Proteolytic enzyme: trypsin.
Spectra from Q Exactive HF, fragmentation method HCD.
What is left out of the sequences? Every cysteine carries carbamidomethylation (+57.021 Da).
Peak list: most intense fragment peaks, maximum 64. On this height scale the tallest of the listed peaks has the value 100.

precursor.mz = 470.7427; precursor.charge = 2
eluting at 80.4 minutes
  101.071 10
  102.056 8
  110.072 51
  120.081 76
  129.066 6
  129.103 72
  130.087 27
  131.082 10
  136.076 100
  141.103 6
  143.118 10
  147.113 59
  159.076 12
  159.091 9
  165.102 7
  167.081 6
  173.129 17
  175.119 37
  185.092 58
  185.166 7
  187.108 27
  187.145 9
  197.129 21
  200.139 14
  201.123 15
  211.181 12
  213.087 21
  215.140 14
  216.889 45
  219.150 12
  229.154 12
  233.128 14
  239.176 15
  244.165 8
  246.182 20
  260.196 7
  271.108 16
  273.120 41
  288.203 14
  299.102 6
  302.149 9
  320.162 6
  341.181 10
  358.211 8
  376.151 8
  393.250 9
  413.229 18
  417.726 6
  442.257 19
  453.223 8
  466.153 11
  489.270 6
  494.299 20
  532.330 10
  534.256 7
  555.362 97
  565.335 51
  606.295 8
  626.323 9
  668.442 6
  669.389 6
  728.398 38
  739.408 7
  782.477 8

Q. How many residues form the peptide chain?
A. 8 residues in total.

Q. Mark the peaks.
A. 147.113 is y1 +K | 246.182 is y2 +V | 393.250 is y3 +F | 494.299 is y4 +T | 565.335 is y5 +A | 728.398 is y6 +Y | 413.229 is y7 2+ +P | 213.087 is b2 +DP | 376.151 is b3 +Y | 129.103 is y1-H2O | 130.087 is y1-NH3 | 229.154 is y2-NH3 | 185.092 is a2 | 302.149 is internal-ATF-H2O | 320.162 is internal-ATF | 120.081 is imm F | 136.076 is imm Y

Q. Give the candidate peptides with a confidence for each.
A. DPYATFVK
Est. probability: 0.99
Lower-ranked matches: none found